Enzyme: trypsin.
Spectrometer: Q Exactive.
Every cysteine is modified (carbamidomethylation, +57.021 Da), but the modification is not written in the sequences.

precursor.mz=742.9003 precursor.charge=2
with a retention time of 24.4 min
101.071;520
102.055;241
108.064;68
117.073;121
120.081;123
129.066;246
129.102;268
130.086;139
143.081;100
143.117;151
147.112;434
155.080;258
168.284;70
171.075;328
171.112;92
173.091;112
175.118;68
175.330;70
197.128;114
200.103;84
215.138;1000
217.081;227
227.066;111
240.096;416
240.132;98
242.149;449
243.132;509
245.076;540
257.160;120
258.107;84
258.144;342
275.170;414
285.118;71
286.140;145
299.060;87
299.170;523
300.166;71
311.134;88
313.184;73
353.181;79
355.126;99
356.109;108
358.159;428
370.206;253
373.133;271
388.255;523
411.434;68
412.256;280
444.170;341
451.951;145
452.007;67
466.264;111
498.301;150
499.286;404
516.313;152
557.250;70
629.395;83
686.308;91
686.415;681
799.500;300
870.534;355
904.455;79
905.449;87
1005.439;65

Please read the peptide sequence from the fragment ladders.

The neutral mass is 1483.786 Da for the 2+ precursor at m/z 742.9003.

We read the y series from the C-terminus, starting from water plus a proton (19.018):
y1 147.112: +128.094 = K
y2 275.170: +128.058 = Q
y3 388.255: +113.085 = L/I
y4 516.313: +128.058 = Q
y5 629.395: +113.082 = L/I
y6 686.415: +57.020 = G
y7 799.500: +113.085 = L/I
y8 870.534: +71.034 = A
Beyond the last y ion, up to the whole peptide (MH+): 614.26 = residues left unassigned

b series, read from the N-terminus, beginning at a proton (1.007):
b2 243.132: +242.125 = a gap, perhaps E + L/I, or K + N
b3 358.159: +115.027 = D

Across the two ladders, b 358.159 to the complement of y 870.534: 257.11 = a gap, perhaps A + W, or E + Q

That gives (242.125 Da)D(257.11 Da)ALGLQLQK; these steps do not settle the rest. Mass does not tell L from I, so L stands for either.

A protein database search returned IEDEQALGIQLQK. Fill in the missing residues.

242.125 Da is IE, whose residues add up to 242.127.
257.11 Da is EQ, whose residues add up to 257.101.
The peptide's calculated mass is 1483.788 Da.

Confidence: 0.99
Peak assignments: 147.112 (y(1)), 275.170 (y(2)), 388.255 (y(3)), 516.313 (y(4)), 629.395 (y(5)), 686.415 (y(6)), 799.500 (y(7)), 870.534 (y(8)), 243.132 (b(2)), 358.159 (b(3)), 129.102 (y(1)-H2O), 130.086 (y(1)-NH3), 257.160 (y(2)-H2O), 258.144 (y(2)-NH3), 498.301 (y(4)-H2O), 499.286 (y(4)-NH3), 215.138 (a(2)), 143.117 (internal LG-CO), 171.112 (internal LG), 200.103 (internal QA), 217.081 (internal ED-CO), 227.066 (internal ED-H2O), 240.096 (internal EQ-H2O), 242.149 (internal IQ), 245.076 (internal ED), 258.107 (internal EQ), 299.170 (internal GIQ), 313.184 (internal QAL), 355.126 (internal DEQ-H2O), 370.206 (internal QLQ), 373.133 (internal DEQ), 412.256 (internal LGIQ), 444.170 (internal DEQA), 101.071 (immonium Q), 102.055 (immonium E)